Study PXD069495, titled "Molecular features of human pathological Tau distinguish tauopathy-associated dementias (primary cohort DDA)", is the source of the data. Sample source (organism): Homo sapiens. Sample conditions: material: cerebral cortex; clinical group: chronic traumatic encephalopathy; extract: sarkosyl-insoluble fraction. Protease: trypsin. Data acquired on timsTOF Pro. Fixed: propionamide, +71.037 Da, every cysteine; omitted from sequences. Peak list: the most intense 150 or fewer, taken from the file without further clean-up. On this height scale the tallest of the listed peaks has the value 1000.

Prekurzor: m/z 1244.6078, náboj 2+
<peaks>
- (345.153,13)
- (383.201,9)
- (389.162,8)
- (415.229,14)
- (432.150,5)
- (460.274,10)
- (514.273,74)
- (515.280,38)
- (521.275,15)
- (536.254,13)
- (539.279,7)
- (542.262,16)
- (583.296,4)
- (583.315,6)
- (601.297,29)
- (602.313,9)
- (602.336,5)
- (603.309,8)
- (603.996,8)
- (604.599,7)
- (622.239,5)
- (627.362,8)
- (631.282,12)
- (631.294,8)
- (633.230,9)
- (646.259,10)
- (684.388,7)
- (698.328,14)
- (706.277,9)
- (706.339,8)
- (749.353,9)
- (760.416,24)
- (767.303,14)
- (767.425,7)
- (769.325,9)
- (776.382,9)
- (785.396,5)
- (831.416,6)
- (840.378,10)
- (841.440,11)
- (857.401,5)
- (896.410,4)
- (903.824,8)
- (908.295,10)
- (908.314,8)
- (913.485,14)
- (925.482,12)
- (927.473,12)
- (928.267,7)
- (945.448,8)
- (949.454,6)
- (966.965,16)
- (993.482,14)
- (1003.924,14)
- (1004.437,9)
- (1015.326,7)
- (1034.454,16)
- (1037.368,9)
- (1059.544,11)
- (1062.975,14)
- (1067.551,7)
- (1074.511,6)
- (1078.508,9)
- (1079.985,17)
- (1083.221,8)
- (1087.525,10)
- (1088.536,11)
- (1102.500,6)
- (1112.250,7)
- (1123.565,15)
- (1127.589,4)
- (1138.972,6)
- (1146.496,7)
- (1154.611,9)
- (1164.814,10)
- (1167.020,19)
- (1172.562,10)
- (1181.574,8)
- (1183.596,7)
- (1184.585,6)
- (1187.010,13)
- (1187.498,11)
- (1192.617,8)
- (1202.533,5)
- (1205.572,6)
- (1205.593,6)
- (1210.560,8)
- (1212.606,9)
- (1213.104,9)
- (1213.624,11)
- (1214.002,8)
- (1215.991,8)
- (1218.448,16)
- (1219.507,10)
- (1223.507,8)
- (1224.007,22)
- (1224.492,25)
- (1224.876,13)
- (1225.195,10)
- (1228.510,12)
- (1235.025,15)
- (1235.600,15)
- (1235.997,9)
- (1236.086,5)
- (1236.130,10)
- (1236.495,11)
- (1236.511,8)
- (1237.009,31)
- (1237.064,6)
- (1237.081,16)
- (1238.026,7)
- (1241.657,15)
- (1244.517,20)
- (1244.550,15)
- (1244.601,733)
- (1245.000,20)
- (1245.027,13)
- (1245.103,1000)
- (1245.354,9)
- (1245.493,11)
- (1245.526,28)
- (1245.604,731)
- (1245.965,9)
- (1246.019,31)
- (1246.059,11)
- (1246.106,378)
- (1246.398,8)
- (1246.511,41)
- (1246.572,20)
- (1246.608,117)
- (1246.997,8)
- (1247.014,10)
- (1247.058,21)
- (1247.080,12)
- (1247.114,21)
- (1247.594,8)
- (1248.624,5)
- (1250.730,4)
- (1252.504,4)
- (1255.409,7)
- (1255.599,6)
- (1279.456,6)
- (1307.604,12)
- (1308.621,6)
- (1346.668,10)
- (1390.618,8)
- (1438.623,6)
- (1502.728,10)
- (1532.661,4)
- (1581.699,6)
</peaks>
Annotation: 514.27 y4, 627.36 y5, 684.39 y6, 831.42 y7, 945.45 y8, 1307.60 y11, 415.23 b4, 601.30 b6, 925.48 b9, 1181.57 b11, 1078.51 y19-NH3++, 583.30 b6-H2O, 1212.61 precursor-CH4SO++, 1235.60 precursor-H2O++, 1236.09 precursor-NH3++, 1244.60 precursor++, 515.28 y4 isotope, 1213.10 precursor-CH4SO++ isotope, 1245.10 precursor++ isotope
ID: FPAVGEPNIQQYAQNM[+15.9949]GLPQNR
Chance of being right: 90%
Alternatives: -
Monoisotopic mass: 2487.1965 Da
Matched intensity: 43%
Cleavages seen: 9 of 21
Measured neutral mass: 2487.201 Da
Order not shown by the fragments: F1-V4, G5-E6, P7-I9, Y12-Q14, P19-R22